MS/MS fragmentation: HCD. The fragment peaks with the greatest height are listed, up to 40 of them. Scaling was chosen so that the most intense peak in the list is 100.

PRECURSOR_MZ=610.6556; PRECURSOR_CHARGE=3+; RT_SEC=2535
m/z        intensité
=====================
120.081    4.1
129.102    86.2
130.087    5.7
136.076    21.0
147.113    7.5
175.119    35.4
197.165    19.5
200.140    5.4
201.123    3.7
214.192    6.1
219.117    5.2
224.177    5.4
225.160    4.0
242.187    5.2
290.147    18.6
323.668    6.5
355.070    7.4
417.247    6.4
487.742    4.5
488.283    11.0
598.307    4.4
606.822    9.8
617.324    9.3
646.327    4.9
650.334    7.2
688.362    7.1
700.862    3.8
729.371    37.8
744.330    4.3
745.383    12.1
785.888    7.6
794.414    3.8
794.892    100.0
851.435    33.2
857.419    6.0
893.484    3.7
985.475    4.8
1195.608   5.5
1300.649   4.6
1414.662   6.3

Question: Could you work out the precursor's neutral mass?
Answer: That works out to 1828.945 Da: (m/z − 1.00728) × 3.

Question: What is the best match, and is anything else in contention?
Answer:
1. KIMGTSPLQIDRAEDR: 99%

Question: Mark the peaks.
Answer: y14++ (794.892); y13++ (729.371); y1 (175.119); y15++ (851.435); y2 (290.147); y10++ (606.822); y14-H2O++ (785.888); y11++ (650.334); y5++ (323.668); a2 (214.192); y7-NH3 (857.419); y10-NH3 (1195.608); b2-H2O (224.177); b2 (242.187); y5 (646.327); y8-NH3 (985.475); y10-NH3++ (598.307); y6-NH3 (744.330); b2-NH3 (225.160); y12++ (700.862)